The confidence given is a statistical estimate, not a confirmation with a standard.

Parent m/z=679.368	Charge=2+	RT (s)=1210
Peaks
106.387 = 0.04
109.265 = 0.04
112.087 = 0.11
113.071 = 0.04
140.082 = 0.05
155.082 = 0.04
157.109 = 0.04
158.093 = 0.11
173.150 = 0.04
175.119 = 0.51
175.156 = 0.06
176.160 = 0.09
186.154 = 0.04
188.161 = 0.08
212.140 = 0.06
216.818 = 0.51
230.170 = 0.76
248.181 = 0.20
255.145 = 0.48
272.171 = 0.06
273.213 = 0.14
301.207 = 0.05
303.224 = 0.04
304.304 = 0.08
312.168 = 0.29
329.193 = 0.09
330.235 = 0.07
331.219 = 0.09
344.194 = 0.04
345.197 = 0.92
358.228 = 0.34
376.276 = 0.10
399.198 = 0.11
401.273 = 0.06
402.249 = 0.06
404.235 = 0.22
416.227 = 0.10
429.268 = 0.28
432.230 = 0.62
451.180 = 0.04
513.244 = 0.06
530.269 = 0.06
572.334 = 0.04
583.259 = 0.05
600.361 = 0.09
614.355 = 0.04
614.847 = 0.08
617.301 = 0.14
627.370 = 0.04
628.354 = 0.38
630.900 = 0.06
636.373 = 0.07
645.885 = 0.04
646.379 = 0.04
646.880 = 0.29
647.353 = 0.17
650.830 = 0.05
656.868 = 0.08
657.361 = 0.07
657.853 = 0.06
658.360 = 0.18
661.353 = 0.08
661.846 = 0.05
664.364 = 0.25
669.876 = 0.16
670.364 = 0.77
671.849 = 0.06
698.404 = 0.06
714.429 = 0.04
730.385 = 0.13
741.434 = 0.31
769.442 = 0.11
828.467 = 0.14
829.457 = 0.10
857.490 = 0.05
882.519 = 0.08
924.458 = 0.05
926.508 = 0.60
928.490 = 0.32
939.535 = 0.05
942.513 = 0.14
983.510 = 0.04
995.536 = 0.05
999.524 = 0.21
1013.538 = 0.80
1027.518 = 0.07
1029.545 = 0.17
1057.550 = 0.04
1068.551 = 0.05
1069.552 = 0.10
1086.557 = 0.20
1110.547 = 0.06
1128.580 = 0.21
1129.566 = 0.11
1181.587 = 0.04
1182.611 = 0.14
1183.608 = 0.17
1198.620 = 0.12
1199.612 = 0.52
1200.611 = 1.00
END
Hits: {"[+229.1629]-DSPVLSNSGPR": "very strong"}
Elemental formula: C54[13C]4H97N16[15N]O20
Bond coverage: 10 of 10
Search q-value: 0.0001
Protein: Endoplasmic reticulum transmembrane helix translocase (Atp13a1, A6KAB6)
Peak annotations:
- immonium R-NH3, 112.09
- internal GP, 155.08
- y1-H2O, 157.11
- y1-NH3, 158.09
- y1, 175.12
- whole tag, 230.17
- y2-NH3, 255.15
- y2, 272.17
- y3-NH3, 312.17
- y3, 329.19
- b1, 345.20
- y4-NH3, 399.20
- a2, 404.24
- y4, 416.23
- b2, 432.23
- y5-NH3, 513.24
- y5, 530.27
- y6, 617.30
- b4, 628.35
- precursor-H2O^2, 670.36
- y7, 730.39
- b5, 741.43
- b6, 828.47
- y8, 829.46
- y9, 926.51
- b7, 942.51
- y10-H2O, 995.54
- y10, 1013.54
- b8, 1029.55
- b9-H2O, 1068.55
- b9, 1086.56
- b10, 1183.61

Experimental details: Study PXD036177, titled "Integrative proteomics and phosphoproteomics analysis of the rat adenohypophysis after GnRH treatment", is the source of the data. The sample originates from Rattus norvegicus. Peptides were produced with trypsin as the protease. Instrument: Q Exactive HF, HCD.